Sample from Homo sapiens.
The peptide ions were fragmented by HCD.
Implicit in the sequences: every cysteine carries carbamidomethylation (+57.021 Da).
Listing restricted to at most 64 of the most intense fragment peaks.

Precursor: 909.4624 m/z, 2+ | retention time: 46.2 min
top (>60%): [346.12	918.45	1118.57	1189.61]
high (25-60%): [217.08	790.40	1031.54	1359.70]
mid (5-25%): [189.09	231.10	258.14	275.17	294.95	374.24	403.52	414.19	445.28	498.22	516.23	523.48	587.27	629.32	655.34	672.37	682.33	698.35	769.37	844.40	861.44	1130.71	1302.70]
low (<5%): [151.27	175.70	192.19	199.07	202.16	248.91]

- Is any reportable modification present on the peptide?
  Yes: deamidation on Q2.

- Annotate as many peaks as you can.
  275.17,y2 +QK
374.24,y3 +V
445.28,y4 +A
790.40,y7 +SEE
861.44,y8 +A
918.45,y9 +G
1031.54,y10 +L
1118.57,y11 +S
1189.61,y12 +A
1302.70,y13 +L
1359.70,y14 +G
217.08,b2 +SQ[Deamidated]
346.12,b3 +E
516.23,b5 +IG
629.32,b6 +L
258.14,y2-NH3
844.40,y8-NH3
199.07,b2-H2O
498.22,b5-H2O
682.33,b7-H2O
769.37,b8-H2O
189.09,a2

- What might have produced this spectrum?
  * SQ[Deamidated]EIGLASLGASEEAVQK, 99%

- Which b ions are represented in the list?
  b2, b3, b5 and b6.

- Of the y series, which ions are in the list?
  y2, y3, y4, y7, y8, y9, y10, y11, y12, y13 and y14.

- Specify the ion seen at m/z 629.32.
  m/z 629.32: b6, the first 6 residues (SQEIGL), charge 1+.

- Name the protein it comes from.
  Tryptophan 5-hydroxylase 1 (TPH1, P17752), residues 290 to 307.